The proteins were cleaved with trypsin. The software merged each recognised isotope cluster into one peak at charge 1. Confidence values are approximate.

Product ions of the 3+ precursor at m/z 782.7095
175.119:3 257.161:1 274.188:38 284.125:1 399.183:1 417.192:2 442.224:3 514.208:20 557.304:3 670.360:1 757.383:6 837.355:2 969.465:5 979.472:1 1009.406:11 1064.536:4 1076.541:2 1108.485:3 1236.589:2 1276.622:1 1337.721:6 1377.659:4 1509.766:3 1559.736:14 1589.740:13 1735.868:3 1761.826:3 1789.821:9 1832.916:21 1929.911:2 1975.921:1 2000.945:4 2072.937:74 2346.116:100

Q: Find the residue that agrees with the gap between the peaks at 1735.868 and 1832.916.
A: They sit 97.048 apart, and that matches proline (P) (residue mass 97.053).

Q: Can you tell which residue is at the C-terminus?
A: Arginine (R)

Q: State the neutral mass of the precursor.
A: It comes to 2345.107 Da, via (m/z − 1.00728) × 3.

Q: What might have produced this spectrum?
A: {"[Gln->pyro-Glu]-QMRDPPEGDVIRPDAEPADVR": 0.99}

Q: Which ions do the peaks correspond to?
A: y1 = 175.12, y2-NH3 = 257.16, y2 = 274.19, int. PEG = 284.13, b3 = 399.18, b4 = 514.21, y5 = 557.30, y7 = 757.38, b7 = 837.36, y9 = 969.47, b9 = 1009.41, b10 = 1108.49, y12 = 1337.72, b12 = 1377.66, y14 = 1509.77, b14 = 1589.74, y16 = 1735.87, a16 = 1761.83, b16 = 1789.82, y17 = 1832.92, b19 = 2072.94, parent = 2346.12

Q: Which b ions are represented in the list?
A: b3, b4, b7, b9, b10, b12, b14, b16 and b19.

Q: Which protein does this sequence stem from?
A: Ras-related protein Rab-11A (LOC113496854, A0A7E5VUJ8, Trichoplusia ni), residues 180 to 200.

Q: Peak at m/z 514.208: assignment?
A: Peak at m/z 514.208, assigned b4: the first 4 residues (QMRD), charge 1+.

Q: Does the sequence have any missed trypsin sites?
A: 1 skipped, after R3.